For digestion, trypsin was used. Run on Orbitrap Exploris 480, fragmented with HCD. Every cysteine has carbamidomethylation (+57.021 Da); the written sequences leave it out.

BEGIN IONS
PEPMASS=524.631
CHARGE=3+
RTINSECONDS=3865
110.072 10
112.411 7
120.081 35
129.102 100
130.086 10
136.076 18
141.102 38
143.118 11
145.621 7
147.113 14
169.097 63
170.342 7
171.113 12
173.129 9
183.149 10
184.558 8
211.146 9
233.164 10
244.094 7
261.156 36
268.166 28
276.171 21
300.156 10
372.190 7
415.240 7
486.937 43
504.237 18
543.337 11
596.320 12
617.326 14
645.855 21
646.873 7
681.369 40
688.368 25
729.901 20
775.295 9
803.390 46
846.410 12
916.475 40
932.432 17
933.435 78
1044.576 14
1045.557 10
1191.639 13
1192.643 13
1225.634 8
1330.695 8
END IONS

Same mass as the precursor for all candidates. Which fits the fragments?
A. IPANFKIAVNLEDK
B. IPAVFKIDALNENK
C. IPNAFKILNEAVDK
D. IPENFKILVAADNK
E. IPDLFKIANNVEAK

B - IPAVFKIDALNENK.

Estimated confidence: near certain, 99%
What each peak is: 120.081 (imm(F)) | 129.102 (y1-H2O) | 130.086 (y1-NH3) | 141.102 (internal PA-CO) | 143.118 (internal AV-CO) | 147.113 (y1) | 169.097 (internal PA) | 171.113 (internal AV) | 183.149 (a2) | 211.146 (b2) | 244.094 (internal NE) | 261.156 (y2) | 268.166 (internal PAV) | 276.171 (internal FK) | 300.156 (y5-H2O^2+) | 372.190 (y3-H2O) | 486.937 (y13^3+) | 504.237 (y4) | 596.320 (y10^2+) | 617.326 (y5) | 645.855 (y11^2+) | 681.369 (y12^2+) | 688.368 (y6) | 729.901 (y13^2+) | 803.390 (y7) | 916.475 (y8) | 1044.576 (y9) | 1191.639 (y10) | 1192.643 (y10 M+1)